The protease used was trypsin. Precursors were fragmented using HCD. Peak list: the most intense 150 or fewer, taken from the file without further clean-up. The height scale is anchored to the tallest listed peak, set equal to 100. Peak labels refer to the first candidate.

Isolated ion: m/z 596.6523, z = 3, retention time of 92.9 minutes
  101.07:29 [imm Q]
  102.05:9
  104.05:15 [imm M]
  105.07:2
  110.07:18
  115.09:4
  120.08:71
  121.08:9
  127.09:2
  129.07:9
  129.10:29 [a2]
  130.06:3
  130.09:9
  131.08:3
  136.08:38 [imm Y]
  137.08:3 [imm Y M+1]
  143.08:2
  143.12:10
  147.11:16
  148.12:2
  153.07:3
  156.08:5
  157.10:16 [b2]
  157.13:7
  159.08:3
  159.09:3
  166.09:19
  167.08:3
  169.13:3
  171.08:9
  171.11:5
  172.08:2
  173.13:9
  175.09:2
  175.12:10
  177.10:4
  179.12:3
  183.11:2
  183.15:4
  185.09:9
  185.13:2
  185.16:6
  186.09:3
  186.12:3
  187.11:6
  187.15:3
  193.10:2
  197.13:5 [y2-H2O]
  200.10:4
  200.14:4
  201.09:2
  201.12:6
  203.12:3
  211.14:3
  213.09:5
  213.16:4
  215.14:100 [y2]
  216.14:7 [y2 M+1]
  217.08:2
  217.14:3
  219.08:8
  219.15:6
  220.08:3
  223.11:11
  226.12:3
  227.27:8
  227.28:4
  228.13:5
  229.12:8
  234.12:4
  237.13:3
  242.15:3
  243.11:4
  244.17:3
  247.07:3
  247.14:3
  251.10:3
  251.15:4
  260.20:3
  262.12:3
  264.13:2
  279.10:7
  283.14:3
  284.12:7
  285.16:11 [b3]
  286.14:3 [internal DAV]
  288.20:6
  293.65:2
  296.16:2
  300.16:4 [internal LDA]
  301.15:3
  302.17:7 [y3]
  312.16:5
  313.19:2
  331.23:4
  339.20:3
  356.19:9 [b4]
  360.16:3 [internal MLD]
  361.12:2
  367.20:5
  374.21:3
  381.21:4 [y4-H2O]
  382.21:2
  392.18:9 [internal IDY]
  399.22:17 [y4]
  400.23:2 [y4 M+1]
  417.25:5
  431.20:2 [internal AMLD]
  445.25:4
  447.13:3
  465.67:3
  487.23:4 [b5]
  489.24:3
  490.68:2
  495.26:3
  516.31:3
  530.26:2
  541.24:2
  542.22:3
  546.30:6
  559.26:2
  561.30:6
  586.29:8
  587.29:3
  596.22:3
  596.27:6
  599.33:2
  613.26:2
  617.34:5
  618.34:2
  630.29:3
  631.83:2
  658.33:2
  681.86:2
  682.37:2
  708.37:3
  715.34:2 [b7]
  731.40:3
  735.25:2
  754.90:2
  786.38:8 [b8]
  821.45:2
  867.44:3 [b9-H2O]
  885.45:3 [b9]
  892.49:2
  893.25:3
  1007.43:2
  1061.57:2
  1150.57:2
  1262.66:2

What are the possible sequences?
GVQAMLDAVIDYLPSPV (good)

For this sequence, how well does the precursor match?
Expected m/z 596.6465; deviation +9.8 ppm.

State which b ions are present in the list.
b2, b3, b4, b5, b7, b8 and b9.